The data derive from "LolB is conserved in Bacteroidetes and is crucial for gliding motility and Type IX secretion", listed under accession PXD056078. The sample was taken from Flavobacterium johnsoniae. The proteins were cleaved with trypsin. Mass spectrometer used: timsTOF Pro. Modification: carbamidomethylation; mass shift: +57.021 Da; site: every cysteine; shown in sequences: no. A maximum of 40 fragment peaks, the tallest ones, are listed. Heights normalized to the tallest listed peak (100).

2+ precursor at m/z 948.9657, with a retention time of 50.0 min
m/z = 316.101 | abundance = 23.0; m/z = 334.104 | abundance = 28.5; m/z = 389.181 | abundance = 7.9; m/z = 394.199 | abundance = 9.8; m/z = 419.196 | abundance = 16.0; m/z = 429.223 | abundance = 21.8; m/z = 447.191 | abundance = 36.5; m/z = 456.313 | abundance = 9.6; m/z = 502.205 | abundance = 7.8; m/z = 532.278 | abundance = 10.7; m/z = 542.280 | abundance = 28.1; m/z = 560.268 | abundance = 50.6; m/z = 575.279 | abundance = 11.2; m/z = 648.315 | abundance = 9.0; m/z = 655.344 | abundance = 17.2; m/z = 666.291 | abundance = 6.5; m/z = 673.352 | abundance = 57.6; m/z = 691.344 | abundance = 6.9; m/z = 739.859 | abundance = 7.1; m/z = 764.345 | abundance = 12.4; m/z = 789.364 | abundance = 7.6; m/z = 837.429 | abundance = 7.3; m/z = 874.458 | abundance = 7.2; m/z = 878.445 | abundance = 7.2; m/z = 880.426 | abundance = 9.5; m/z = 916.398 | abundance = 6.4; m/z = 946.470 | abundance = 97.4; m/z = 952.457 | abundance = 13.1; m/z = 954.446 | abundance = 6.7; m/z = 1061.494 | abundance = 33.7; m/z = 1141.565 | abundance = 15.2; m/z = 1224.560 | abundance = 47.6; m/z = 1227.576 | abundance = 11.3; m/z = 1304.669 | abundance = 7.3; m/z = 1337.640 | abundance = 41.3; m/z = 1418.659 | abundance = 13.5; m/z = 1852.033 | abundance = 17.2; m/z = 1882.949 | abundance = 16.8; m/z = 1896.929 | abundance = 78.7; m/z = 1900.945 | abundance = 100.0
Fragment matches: y5 (691.344), y8 (946.470), y9 (1061.494), y10 (1224.560), y11 (1337.640), b3 (334.104), b4 (447.191), b5 (560.268), b6 (673.352), b3-18 (316.101), b6-18 (655.344), a4 (419.196), a5 (532.278)
Matches:
  MDSIILYDPGTAYFYK (confidence 0.90)
Theoretical neutral mass: 1895.9015 Da
Explained intensity: 51%
Bond coverage: 7 of 15
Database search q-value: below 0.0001
Source protein: Thiol-disulphide oxidoreductase DCC (Fjoh_2915, A5FFT4)
Precursor neutral mass: 1895.917 Da
Order taken from the database: M1-S3, P9-T11, A12-K16